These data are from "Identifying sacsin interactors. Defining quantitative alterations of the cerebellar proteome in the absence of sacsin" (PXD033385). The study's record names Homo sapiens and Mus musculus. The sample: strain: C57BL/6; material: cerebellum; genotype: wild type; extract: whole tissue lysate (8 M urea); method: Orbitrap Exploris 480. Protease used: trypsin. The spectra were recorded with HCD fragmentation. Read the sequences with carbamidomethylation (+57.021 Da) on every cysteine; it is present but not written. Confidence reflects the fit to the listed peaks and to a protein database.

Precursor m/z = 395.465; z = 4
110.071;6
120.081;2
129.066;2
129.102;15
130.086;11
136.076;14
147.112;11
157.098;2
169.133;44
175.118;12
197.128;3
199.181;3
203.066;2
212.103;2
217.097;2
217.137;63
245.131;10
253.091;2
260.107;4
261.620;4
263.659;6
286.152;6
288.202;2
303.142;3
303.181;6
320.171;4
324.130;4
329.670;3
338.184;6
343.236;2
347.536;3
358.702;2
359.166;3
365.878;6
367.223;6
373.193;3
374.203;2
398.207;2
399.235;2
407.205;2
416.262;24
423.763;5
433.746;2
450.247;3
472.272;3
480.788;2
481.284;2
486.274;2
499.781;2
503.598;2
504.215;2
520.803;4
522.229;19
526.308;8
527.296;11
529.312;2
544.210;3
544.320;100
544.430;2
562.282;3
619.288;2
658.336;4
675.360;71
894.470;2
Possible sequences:
#1 YRSDPNLARYPVK (99%)
Modifications: none | Molecular formula: C71H111N21O20 | Intensity explained: 20% | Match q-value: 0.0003 | Precursor neutral mass: 1577.831 Da
Assignments: {"y1-H2O": 129.102, "y1-NH3": 130.086, "imm Y": 136.076, "y1": 147.112, "b4 2+": 261.620, "b2-NH3": 303.142, "b2": 320.171, "y3": 343.236, "y6-NH3 2+": 358.702, "y6 2+": 367.223, "b3": 407.205, "y7 2+": 423.763, "y8-NH3 2+": 472.272, "y8 2+": 480.788, "b4-H2O": 504.215, "y9-NH3 2+": 520.803, "b4": 522.229, "y9 2+": 529.312, "b5": 619.288, "b11-H2O 2+": 658.336}